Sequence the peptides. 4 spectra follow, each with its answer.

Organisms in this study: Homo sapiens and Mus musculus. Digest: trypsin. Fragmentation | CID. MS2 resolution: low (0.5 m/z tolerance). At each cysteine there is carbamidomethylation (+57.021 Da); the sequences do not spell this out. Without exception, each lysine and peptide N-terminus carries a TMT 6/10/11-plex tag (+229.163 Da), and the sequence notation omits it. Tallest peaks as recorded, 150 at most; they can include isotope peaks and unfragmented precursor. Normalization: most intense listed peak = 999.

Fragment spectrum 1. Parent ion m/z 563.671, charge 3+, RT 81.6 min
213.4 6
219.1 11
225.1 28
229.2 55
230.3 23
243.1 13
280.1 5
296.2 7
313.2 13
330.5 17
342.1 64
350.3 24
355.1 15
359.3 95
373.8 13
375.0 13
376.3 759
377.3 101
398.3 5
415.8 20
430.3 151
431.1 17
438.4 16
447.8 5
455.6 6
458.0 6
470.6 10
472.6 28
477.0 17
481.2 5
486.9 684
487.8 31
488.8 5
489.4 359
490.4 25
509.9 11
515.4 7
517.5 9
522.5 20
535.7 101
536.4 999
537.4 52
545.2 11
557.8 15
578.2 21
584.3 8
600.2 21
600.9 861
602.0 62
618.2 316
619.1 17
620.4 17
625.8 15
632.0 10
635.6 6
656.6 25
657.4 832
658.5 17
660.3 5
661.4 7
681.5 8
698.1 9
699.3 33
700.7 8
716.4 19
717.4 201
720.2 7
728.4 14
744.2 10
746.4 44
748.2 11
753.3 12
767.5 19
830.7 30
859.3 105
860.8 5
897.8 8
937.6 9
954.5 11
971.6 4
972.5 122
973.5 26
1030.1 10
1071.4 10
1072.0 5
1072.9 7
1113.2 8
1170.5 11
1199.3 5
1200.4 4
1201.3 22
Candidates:
1. SDWQLIVELK - 99%
Cleavages seen: 5 of 9
Residues the ladder does not order: S1-Q4, V7-E8
Fragment ions: 359.3 y_1-NH3 or y_4 2+, 376.3 y_1, 377.3 y_1 M+1, 430.3 b_5 2+, 472.6 y_6 2+, 486.9 b_6 2+, 489.4 y_2, 490.4 y_2 M+1, 536.4 y_7 2+ or b_7 2+, 600.9 b_8 2+, 618.2 b_3 or y_3, 657.4 b_9 2+, 699.3 y_4-H2O, 717.4 y_4, 746.4 b_4, 830.7 y_5, 859.3 b_5, 972.5 b_6, 973.5 b_6 M+1

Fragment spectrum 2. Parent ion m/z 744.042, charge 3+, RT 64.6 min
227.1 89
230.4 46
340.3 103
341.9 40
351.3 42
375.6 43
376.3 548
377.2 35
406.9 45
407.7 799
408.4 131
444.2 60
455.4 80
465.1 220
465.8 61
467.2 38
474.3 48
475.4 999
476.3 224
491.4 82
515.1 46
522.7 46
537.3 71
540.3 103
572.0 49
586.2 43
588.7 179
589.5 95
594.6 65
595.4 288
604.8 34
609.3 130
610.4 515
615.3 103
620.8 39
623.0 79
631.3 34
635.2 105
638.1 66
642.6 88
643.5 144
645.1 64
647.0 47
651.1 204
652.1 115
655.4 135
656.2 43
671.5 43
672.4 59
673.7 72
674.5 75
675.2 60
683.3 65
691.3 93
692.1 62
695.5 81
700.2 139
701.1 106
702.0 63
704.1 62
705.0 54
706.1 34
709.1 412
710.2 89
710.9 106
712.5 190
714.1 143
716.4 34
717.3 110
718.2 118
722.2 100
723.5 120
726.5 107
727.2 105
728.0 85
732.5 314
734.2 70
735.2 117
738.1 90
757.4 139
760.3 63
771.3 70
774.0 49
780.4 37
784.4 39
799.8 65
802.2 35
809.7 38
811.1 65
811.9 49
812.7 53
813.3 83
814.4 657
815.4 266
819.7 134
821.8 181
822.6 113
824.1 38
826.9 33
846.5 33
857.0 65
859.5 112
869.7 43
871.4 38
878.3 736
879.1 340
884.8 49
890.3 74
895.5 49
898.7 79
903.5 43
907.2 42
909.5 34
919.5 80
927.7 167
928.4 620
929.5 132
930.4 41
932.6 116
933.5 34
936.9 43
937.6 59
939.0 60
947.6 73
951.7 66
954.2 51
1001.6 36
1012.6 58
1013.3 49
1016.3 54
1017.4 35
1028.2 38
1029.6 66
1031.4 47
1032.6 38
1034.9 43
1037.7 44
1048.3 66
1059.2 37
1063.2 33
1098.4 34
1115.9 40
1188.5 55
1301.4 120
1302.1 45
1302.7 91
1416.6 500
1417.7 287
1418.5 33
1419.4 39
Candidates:
1. YFDSCNGDLDPEIVK - 98%
Cleavages seen: 10 of 14
Residues the ladder does not order: S4-D8
Fragment ions: 376.3 y_1, 377.2 y_1 M+1, 407.7 y_5 2+, 475.4 y_2, 476.3 y_2 M+1, 540.3 b_2, 655.4 b_3, 656.2 b_3 M+1, 709.1 b_10 2+, 738.1 p-H2O 3+, 757.4 b_11 2+, 814.4 y_5, 815.4 y_5 M+1, 821.8 b_12 2+, 878.3 b_13 2+, 919.5 y_14 2+, 928.4 b_14 2+, 929.5 y_6, 930.4 y_6 M+1, 1188.5 b_8, 1416.6 b_10, 1417.7 b_10 M+1

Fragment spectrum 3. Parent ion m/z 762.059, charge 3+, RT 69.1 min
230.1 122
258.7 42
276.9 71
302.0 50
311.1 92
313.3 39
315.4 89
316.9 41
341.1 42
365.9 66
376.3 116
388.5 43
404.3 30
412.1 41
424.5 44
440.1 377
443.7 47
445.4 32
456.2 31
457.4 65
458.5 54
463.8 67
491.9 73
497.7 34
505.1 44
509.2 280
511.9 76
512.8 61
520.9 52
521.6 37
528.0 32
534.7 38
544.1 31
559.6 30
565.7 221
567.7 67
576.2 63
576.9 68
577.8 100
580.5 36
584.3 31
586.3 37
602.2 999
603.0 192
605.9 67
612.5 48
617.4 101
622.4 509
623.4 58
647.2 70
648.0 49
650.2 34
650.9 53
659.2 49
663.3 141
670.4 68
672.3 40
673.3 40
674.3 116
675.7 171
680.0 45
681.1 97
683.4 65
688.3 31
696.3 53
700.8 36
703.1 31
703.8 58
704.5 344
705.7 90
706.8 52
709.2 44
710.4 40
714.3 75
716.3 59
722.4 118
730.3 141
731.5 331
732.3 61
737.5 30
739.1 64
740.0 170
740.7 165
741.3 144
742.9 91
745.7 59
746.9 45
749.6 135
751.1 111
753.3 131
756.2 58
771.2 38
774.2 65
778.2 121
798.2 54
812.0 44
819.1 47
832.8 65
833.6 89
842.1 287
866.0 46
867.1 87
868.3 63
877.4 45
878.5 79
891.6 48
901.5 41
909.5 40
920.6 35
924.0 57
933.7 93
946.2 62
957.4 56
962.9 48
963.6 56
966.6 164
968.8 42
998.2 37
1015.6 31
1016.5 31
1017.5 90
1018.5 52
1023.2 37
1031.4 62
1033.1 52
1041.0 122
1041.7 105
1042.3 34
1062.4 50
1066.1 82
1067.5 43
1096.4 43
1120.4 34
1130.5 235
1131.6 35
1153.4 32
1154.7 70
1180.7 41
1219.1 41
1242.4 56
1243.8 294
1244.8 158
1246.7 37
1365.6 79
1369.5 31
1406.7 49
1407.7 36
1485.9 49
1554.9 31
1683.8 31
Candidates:
1. NMIDAGDALIYM(ox)EPEK - 99%
Cleavages seen: 8 of 15
Protein: Leucine--tRNA ligase, cytoplasmic (Lars1, Q8BMJ2)
Position in protein: 499-514
Residues the ladder does not order: N1-A5, G6-A8, P14-E15
Fragment ions: 376.3 y_1, 440.1 y_5 2+, 509.2 b_8 2+, 565.7 b_9 2+, 577.8 y_7 2+, 602.2 y_3, 622.4 b_10 2+, 731.5 y_4, 774.2 b_5, 842.1 b_13 2+, 878.5 y_5, 1017.5 b_8, 1018.5 b_8 M+1, 1041.7 y_6, 1130.5 b_9, 1131.6 b_9 M+1, 1243.8 b_10, 1244.8 b_10 M+1, 1406.7 b_11, 1407.7 b_11 M+1

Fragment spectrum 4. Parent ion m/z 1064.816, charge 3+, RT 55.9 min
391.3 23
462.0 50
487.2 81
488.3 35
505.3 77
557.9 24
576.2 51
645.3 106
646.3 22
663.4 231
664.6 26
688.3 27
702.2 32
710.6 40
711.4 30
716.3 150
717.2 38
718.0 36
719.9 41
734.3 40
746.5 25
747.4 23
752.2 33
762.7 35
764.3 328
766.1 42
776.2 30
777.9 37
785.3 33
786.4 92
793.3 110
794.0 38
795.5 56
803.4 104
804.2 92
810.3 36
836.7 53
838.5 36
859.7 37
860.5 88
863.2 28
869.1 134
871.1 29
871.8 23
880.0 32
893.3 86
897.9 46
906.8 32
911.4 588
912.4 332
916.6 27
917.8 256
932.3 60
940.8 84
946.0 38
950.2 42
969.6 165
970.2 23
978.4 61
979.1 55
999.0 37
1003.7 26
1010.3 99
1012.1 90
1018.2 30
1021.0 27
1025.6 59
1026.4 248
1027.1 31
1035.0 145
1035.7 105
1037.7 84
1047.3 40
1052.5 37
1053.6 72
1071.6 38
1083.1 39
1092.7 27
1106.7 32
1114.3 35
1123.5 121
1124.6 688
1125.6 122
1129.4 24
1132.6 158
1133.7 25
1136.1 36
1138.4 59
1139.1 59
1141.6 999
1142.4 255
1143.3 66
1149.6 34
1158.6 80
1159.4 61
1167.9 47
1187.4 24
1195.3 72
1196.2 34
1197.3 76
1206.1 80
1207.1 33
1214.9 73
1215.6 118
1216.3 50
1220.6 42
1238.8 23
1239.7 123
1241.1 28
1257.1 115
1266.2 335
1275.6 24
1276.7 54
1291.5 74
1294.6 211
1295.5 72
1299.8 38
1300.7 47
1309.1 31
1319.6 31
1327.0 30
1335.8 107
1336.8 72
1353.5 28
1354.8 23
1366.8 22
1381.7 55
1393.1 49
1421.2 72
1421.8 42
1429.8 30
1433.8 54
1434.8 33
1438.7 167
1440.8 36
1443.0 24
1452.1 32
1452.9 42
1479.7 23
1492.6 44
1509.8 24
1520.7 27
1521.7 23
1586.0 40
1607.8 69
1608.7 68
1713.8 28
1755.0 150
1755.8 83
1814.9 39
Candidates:
1. QEGTASGGPGSCDSSFGSGINVFTSANTDR - 99%
Cleavages seen: 16 of 29
Protein: Protein VAC14 homolog (Vac14, Q80WQ2)
Position in protein: 361-390
Residues the ladder does not order: Q1-A5, G8-G10, C12-S14, G19-I20, N21-V22, N27-R30
Fragment ions: 487.2 b_2 or y_4-H2O, 505.3 y_4, 576.2 y_5, 645.3 b_4 or y_6-H2O, 663.4 y_6, 664.6 y_6 M+1, 716.3 b_5, 717.2 b_5 M+1, 764.3 y_7, 786.4 b_6-NH3, 793.3 y_15 2+, 803.4 b_6, 860.5 b_7, 869.1 b_16-H2O 2+, 911.4 y_8, 912.4 y_8 M+1, 940.8 b_18-H2O 2+, 969.6 b_19-H2O 2+, 1035.0 b_20 2+, 1071.6 b_10, 1124.6 y_10, 1125.6 y_10 M+1, 1132.6 b_22-H2O 2+, 1141.6 b_22 2+, 1158.6 b_11, 1159.4 b_11 M+1, 1206.1 b_23-H2O 2+, 1220.6 y_11-NH3, 1276.7 y_12-H2O, 1294.6 y_12, 1295.5 y_12 M+1, 1335.8 b_26-H2O 2+, 1381.7 y_13, 1438.7 y_14, 1520.7 b_14, 1521.7 b_14 M+1